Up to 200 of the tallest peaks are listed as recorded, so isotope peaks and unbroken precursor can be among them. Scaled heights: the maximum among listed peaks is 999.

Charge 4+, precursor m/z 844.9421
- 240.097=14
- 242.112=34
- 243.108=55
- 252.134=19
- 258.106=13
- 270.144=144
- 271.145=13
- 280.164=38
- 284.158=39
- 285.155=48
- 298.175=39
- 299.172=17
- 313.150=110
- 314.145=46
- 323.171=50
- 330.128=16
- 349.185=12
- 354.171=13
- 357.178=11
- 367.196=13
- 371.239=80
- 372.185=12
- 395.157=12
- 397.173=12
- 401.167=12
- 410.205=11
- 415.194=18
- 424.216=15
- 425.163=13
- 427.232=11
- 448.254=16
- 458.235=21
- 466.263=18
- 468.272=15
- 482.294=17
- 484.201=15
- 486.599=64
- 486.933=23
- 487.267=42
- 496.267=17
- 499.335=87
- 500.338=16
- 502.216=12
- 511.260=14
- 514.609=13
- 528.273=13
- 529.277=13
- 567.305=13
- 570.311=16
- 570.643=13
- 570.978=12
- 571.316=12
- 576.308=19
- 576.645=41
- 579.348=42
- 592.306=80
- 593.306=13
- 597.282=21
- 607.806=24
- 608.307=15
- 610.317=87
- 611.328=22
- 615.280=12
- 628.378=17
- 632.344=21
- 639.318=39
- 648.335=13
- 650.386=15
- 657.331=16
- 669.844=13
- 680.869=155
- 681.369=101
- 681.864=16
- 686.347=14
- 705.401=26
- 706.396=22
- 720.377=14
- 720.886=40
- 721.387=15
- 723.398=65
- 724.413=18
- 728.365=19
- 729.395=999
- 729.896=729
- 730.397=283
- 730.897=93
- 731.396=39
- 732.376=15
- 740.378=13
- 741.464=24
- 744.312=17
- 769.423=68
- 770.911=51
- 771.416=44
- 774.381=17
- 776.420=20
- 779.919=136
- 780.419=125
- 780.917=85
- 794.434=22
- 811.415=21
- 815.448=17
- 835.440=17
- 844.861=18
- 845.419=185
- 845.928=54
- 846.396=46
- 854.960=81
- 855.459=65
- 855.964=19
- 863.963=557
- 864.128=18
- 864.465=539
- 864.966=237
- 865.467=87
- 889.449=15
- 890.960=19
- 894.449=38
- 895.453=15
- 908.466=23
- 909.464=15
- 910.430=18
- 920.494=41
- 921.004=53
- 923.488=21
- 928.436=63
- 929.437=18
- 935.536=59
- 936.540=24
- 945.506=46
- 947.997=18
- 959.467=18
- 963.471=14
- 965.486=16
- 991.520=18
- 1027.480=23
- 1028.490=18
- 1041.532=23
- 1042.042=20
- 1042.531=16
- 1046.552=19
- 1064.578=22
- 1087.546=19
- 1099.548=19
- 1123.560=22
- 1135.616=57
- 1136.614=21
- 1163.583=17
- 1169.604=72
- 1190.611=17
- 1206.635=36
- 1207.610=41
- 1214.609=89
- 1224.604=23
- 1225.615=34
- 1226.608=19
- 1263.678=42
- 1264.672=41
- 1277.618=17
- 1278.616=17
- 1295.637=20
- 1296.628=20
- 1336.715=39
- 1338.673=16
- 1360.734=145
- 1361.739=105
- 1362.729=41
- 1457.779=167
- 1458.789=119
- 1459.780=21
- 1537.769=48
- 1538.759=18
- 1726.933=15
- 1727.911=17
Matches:
  GSPAPTVLAEEATAGGQLPATPPGAAEGHLEKPVR, 99%
Elemental formula: C147H238N42O49 | Mass error: -0.9 ppm | Explained intensity: 76% | Bonds covered: 24 of 34 | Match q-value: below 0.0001 | Residues the ladder does not order: G1-P3, T6-V7, E11-A12, G15-Q17, G24-A25, G28-H29, P33-R35
Assigned peaks:
* 729.40 = y14++
* 729.90 = y14++ isotope
* 863.96 = y17++
* 864.47 = y17++ isotope
* 730.40 = y14++ 2nd isotope
* 864.97 = y17++ 2nd isotope
* 1457.78 = y14
* 680.87 = y13++
* 1360.73 = y13
* 270.14 = int(APT)
* 779.92 = y15++
* 780.42 = y15++ isotope
* 1458.79 = y14 isotope
* 313.15 = b4
* 1361.74 = y13 isotope
* 681.37 = y13++ isotope
* 730.90 = y14++ 3rd isotope
* 610.32 = b7
* 499.34 = y4
* 865.47 = y17++ 3rd isotope
* 780.92 = y15++ 2nd isotope
* 854.96 = y17-H2O++
* 592.31 = b7-H2O
* 371.24 = y3
* 723.40 = b8
* 855.46 = y17-H2O++ isotope
* 486.60 = y14+++
* 935.54 = y8
* 1135.62 = y10
* 243.11 = int(GGQ)
* 921.00 = y18++ isotope
* 770.91 = y15-H2O++
* 323.17 = int(PPGA)
* 285.16 = a4
* 314.15 = int(AGGQ)
* 771.42 = y15-H2O++ isotope
* 579.35 = int(PAPTVL)
* 1263.68 = y12
* 920.49 = y18++
* 1264.67 = y12 isotope
* 720.89 = y14-NH3++
* 298.18 = int(PTV)
* 280.16 = int(PTV-H2O)
* 242.11 = b3
* 1225.62 = b13 isotope
* 705.40 = b8-H2O
* 741.46 = y6
* 936.54 = y8 isotope
* 1224.60 = b13
* 486.93 = y14+++ isotope
* 794.43 = b9
* 1064.58 = y9
* 1123.56 = b12
* 1459.78 = y14 2nd isotope
* 923.49 = b10
* 1136.61 = y10 isotope
* 632.34 = y12++
* 1295.64 = b14
* 776.42 = b9-H2O
* 252.13 = int(PPG)
* 576.31 = y17+++
* 855.96 = y17-H2O++ 2nd isotope
* 1226.61 = b13 2nd isotope
* 466.26 = int(PAPTV)
* 815.45 = y16++
* 1277.62 = b14-H2O
* 1278.62 = b14-H2O isotope
* 482.29 = int(PTVLA)
* 299.17 = int(GQL)
* 628.38 = y5
* 500.34 = y4 isotope
* 330.13 = int(AEE)
* 721.39 = y14-NH3++ isotope
* 468.27 = y8++
* 1726.93 = y17
* 240.10 = int(AEG-H2O)
* 258.11 = int(AEG)
* 367.20 = int(PAPT)
* 271.15 = int(APT) isotope
* 593.31 = b7-H2O isotope
* 401.17 = int(AEEA)
* 410.21 = b5

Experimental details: The study covers Macaca mulatta and Rattus norvegicus. The study develops an antibody-free, single-shot LC-MS/MS method to profile phosphorylation across the whole heat-stable tau protein, first in young versus aged rat frontal cortex and then in rhesus macaque prefrontal cortex. Macaques of different ages, young (<18 years) and aged (>18 years), including an aged animal with known low tau phosphorylation, were analysed. Each sample was run as total lysate and after TiO2 phosphopeptide enrichment, using either DTT or TCEP reduction. Experimental condition: material: dorsolateral prefrontal cortex; time: 15.5 years of age; age group: young; extract: heat-stable fraction, total lysate (unenriched). Peptides were generated by digestion with trypsin. For these measurements the instrument was Q Exactive.